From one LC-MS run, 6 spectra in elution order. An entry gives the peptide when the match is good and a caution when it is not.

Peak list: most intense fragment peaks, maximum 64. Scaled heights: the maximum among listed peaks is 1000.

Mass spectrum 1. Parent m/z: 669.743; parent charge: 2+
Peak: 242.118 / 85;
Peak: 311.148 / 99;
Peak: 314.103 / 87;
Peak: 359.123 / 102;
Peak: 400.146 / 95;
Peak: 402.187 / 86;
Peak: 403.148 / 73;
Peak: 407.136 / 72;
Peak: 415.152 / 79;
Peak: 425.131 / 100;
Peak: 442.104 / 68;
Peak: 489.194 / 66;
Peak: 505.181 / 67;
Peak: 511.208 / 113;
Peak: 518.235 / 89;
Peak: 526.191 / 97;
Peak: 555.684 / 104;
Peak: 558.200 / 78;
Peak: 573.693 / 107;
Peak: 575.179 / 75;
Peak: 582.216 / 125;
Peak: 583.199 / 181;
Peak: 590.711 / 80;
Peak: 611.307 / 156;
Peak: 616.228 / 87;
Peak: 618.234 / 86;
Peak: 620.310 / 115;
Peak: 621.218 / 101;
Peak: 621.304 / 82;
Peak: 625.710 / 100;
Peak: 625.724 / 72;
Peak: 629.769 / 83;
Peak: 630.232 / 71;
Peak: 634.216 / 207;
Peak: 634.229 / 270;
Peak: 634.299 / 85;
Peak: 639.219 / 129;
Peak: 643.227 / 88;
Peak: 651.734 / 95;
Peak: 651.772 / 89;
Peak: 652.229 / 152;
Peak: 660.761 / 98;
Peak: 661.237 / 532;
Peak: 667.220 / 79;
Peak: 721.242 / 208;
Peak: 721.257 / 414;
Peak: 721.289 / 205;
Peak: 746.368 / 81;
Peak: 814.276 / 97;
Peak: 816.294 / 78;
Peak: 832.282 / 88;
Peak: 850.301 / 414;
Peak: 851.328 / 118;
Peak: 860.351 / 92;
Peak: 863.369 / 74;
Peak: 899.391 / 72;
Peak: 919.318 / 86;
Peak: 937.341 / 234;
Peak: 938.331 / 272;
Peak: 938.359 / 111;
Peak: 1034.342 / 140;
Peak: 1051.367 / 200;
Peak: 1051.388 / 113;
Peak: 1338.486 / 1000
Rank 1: ASENSESEY(ph)SR (high)
Marked peaks: 489.194 is b5+; 505.181 is y3+; 526.191 is y8++; 590.711 is y9++; 618.234 is b6+; 625.710 is y10-NH3++; 634.229 is y4+; 661.237 is parent-NH3++; 721.257 is y5+; 816.294 is b8-H2O+; 832.282 is y6-H2O+; 850.301 is y6+; 919.318 is y7-H2O+; 937.341 is y7+; 1034.342 is y8-NH3+; 1051.367 is y8+; 1338.486 is parent+

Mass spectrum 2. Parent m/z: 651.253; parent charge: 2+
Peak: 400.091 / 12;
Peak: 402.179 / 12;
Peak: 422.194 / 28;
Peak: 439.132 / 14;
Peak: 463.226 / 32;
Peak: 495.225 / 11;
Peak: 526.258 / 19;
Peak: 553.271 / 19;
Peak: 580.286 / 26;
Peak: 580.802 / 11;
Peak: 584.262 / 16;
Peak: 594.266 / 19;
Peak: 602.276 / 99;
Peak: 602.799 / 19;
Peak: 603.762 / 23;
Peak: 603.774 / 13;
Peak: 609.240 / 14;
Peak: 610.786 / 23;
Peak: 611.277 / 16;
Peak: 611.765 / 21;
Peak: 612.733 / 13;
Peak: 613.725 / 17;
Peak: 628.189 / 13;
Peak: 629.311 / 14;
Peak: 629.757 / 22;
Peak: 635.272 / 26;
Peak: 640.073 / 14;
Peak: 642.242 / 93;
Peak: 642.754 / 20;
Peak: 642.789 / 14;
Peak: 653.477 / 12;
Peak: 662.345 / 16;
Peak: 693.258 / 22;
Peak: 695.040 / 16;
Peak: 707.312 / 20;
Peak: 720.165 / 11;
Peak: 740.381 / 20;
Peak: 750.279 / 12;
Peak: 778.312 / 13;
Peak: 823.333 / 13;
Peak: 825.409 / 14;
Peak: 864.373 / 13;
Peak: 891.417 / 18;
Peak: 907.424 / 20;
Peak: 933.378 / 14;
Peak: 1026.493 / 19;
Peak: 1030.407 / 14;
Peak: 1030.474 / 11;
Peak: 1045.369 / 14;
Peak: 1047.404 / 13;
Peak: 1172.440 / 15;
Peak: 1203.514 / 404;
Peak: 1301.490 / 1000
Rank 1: RDS(ph)LGTY(ph)SSR (low); RDS(ph)LGTYS(ph)SR (very low); RDS(ph)LGTYSS(ph)R (very low); RDS(ph)LGT(ph)YSSR (very low)
Marked peaks (top candidate): 439.132 is b3+; 609.240 is b5+; 642.242 is parent-H2O++; 693.258 is y5+; 750.279 is y6+; 1047.404 is y9-H3PO4+; 1301.490 is parent+

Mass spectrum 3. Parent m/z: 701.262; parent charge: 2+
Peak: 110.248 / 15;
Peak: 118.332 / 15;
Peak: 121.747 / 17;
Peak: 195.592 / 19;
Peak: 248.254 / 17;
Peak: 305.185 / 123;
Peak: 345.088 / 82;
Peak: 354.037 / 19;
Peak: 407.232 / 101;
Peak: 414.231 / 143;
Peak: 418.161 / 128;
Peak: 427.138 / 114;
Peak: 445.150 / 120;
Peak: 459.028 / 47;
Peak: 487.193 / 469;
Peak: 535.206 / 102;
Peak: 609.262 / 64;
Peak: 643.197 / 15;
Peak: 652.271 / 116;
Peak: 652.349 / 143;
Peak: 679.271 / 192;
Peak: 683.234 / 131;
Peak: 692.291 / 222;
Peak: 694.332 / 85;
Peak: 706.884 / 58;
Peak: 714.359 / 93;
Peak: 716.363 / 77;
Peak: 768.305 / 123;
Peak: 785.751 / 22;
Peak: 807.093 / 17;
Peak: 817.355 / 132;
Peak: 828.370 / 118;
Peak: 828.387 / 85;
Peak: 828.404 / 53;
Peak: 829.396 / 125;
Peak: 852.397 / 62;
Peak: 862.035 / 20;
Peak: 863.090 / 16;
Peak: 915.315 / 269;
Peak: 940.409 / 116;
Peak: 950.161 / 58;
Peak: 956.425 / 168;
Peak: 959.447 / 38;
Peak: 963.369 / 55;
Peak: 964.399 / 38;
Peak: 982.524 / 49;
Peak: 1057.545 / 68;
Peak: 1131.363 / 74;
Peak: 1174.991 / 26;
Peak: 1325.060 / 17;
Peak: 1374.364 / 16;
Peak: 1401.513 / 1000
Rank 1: RDS(ph)PTYDPY(ph)K (low); RDSPT(ph)YDPY(ph)K (very low)
Marked peaks (top candidate): 487.193 is y3+; 652.271 is parent-H3PO4++; 817.355 is b7-H3PO4+; 915.315 is b7+; 963.369 is y7+; 1401.513 is parent+

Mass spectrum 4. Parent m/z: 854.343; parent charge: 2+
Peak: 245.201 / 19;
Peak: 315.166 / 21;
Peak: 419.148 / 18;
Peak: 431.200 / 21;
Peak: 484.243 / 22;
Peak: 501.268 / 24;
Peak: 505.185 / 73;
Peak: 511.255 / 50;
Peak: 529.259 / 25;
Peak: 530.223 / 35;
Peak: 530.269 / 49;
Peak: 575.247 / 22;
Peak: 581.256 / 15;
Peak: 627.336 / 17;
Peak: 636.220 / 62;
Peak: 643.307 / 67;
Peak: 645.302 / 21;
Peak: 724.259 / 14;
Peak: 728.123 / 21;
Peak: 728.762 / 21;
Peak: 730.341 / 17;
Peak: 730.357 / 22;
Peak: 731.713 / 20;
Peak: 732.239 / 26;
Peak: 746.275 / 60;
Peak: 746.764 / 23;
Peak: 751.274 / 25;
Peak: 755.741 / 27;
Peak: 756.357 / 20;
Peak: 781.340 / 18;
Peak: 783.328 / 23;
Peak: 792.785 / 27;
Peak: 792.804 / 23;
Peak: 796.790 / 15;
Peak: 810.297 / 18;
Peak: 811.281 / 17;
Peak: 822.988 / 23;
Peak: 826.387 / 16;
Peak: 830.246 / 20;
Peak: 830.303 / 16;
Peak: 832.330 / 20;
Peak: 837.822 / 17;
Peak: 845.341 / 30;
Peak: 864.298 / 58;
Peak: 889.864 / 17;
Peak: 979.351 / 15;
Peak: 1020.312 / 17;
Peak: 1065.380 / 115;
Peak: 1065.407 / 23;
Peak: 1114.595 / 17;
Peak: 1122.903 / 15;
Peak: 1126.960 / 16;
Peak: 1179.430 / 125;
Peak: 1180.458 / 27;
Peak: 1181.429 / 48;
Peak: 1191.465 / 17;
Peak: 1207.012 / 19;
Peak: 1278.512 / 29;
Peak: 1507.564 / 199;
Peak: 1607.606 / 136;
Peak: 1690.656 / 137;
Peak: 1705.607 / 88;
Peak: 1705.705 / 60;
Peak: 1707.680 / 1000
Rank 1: TVNDVNSNNNMSY(ph)R (high)
Marked peaks: 315.166 is b3+; 501.268 is a5+; 505.185 is y3+; 511.255 is b5-H2O+; 529.259 is b5+; 636.220 is y4+; 643.307 is b6+; 730.341 is b7+; 732.239 is y5-H2O+; 845.341 is parent-H2O++; 864.298 is y6+; 1065.380 is y8+; 1179.430 is y9+; 1278.512 is y10+; 1507.564 is y12+; 1707.680 is parent+

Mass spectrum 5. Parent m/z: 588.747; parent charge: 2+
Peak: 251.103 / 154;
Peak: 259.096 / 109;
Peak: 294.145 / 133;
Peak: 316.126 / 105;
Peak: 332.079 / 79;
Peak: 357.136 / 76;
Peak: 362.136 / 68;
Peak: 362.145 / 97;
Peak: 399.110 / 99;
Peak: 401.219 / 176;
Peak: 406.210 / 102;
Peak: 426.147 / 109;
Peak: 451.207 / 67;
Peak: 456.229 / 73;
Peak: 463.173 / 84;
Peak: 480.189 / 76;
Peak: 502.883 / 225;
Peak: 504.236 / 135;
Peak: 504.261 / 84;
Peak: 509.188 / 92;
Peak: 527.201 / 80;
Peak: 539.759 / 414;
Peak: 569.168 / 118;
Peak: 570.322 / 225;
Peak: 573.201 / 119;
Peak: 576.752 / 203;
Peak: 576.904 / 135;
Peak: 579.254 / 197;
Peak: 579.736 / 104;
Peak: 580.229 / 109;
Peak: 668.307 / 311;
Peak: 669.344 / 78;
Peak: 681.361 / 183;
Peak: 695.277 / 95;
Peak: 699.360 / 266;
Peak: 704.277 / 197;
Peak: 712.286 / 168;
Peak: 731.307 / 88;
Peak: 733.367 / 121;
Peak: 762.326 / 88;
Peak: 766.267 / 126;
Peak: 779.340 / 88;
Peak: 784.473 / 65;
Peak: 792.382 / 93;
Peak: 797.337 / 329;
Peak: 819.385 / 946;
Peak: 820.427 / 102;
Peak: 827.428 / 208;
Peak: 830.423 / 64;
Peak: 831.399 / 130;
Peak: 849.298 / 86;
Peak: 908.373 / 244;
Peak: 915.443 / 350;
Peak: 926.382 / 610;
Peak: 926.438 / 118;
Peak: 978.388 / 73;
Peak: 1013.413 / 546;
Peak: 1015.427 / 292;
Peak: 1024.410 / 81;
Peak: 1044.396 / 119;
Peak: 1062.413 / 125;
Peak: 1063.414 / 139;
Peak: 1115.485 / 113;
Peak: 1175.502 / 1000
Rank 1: YSEEGLS(ph)PSK (low); YSEEGLSPS(ph)K (very low)
Marked peaks (top candidate): 251.103 is b2+; 362.136 is b3-H2O+; 480.189 is y4-H2O+; 509.188 is b4+; 539.759 is parent-H3PO4++; 570.322 is y6-H3PO4+; 579.736 is parent-H2O++; 580.229 is parent-NH3++; 668.307 is y6+; 699.360 is y7-H3PO4+; 779.340 is y7-H2O+; 797.337 is y7+; 908.373 is y8-H2O+; 915.443 is y9-H3PO4+; 926.382 is y8+; 1013.413 is y9+

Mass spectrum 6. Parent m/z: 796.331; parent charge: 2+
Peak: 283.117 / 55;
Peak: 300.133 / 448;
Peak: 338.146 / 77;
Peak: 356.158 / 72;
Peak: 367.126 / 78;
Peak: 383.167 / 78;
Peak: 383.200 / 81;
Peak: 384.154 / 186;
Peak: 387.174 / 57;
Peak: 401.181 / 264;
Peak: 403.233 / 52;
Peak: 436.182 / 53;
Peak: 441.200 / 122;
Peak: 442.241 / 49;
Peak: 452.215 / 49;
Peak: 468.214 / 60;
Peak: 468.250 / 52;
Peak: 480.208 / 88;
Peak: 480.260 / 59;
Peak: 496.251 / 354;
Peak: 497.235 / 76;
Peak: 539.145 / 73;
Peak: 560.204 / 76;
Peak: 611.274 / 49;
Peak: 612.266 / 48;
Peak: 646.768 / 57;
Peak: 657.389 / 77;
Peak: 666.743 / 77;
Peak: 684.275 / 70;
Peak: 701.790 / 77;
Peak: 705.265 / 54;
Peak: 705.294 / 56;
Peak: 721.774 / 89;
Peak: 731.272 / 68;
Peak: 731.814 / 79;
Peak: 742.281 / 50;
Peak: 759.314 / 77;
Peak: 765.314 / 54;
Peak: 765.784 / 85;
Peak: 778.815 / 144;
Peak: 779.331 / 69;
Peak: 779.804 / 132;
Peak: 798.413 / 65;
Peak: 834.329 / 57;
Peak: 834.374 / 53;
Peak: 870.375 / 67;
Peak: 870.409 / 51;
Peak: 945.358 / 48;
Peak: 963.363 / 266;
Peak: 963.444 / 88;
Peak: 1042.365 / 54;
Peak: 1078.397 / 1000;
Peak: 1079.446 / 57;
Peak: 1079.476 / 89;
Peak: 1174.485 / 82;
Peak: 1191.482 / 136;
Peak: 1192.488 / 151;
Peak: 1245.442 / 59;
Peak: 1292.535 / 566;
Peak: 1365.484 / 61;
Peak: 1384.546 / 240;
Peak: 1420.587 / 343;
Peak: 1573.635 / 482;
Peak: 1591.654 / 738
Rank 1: GNQTIDEEY(ph)DSIK (high)
Marked peaks: 300.133 is b3+; 383.167 is b4-H2O+; 384.154 is b4-NH3+; 401.181 is b4+; 496.251 is b5-H2O+; 497.235 is b5-NH3+; 611.274 is b6-H2O+; 612.266 is b6-NH3+; 646.768 is y10++; 701.790 is y11-H2O++; 705.294 is y5+; 759.314 is y12-NH3++; 834.329 is y6+; 945.358 is y7-H2O+; 963.363 is y7+; 1078.397 is y8+; 1191.482 is y9+; 1192.488 is y9+ isotope; 1245.442 is b10+; 1292.535 is y10+; 1420.587 is y11+; 1591.654 is parent+

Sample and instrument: The biological material was derived from Homo sapiens. The sample: strain: HEK293T; material: cell lysate; extract: TiO2 phosphopeptide enrichment. Enzymatic digestion was performed using trypsin.